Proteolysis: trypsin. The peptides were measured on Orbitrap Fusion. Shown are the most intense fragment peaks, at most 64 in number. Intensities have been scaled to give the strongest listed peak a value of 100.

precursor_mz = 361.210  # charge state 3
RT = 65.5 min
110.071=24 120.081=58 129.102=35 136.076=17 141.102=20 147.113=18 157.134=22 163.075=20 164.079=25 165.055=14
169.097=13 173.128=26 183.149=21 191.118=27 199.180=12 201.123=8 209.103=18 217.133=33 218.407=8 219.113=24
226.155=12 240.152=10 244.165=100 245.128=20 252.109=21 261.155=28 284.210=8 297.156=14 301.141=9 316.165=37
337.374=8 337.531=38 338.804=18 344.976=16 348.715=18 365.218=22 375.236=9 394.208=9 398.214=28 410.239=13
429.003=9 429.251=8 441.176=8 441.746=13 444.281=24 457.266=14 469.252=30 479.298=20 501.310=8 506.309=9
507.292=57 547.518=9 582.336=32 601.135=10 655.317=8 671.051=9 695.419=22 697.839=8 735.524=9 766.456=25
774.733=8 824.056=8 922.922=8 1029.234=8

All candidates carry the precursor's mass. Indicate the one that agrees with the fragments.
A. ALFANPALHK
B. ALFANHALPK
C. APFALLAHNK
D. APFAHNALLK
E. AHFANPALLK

C, APFALLAHNK. Matched b and y ion counts: 1 for A, 2 for B, 10 for C, 6 for D and 2 for E.

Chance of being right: 0.99
Peak labels: 147.11 = y1, 261.16 = y2, 398.21 = y3, 469.25 = y4, 582.34 = y5, 695.42 = y6, 766.46 = y7, 457.27 = y8 2+, 337.53 = y9 3+, 169.10 = b2, 316.17 = b3, 129.10 = y1-H2O, 141.10 = a2, 429.25 = internal PFAL, 110.07 = H immonium, 120.08 = F immonium